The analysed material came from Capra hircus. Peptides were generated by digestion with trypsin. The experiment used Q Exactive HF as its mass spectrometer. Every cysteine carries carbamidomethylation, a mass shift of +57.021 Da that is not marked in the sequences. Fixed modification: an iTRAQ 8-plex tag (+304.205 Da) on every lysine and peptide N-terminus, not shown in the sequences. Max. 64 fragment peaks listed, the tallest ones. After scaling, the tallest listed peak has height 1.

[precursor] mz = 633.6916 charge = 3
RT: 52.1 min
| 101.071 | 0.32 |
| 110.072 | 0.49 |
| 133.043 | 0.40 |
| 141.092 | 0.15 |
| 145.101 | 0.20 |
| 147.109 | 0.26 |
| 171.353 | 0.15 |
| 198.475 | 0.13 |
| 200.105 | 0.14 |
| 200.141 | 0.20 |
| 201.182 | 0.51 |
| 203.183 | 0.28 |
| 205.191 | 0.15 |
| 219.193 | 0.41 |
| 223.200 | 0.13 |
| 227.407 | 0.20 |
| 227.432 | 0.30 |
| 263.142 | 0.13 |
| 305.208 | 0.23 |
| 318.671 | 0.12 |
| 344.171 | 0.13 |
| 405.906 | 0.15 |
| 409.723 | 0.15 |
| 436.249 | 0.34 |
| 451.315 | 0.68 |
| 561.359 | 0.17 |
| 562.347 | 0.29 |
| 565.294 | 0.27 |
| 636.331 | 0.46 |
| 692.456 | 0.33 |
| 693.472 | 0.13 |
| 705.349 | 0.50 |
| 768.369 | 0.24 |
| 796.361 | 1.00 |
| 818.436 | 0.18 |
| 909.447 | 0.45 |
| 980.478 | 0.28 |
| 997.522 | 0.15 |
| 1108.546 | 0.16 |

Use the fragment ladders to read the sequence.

The uncharged mass of the precursor at m/z 633.6916 (3+) is 1898.053 Da.

Beginning at a proton (1.007), read the b ions from the N-terminus:
b1 436.249: +435.242 = M with the terminal +304.21
b2 565.294: +129.045 = E
b3 636.331: +71.037 = A
b4 796.361: +160.030 = C(+57.02)
b5 909.447: +113.086 = L/I
b6 980.478: +71.031 = A
b7 1108.546: +128.068 = Q
Spacing between the final b ion and MH+ minus water: 772.50 = a gap, not read here

Together the steps give MEACLAQ[772.50 Da], with each open stretch written as its mass. Read L as L or I.

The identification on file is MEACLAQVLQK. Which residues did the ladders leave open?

- VLQK[+304.2054]: calculated 772.511, observed 772.50
Whole peptide: calculated 1898.058 Da, measured 1898.053.

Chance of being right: 99%
Interpreted peaks: {"y1": 451.315, "y3": 692.456, "b1": 436.249, "b2": 565.294, "b3": 636.331, "b4": 796.361, "b5": 909.447, "b6": 980.478, "b7": 1108.546, "y2-NH3": 562.347, "a4": 768.369, "immonium Q": 101.071, "immonium C(cam)": 133.043}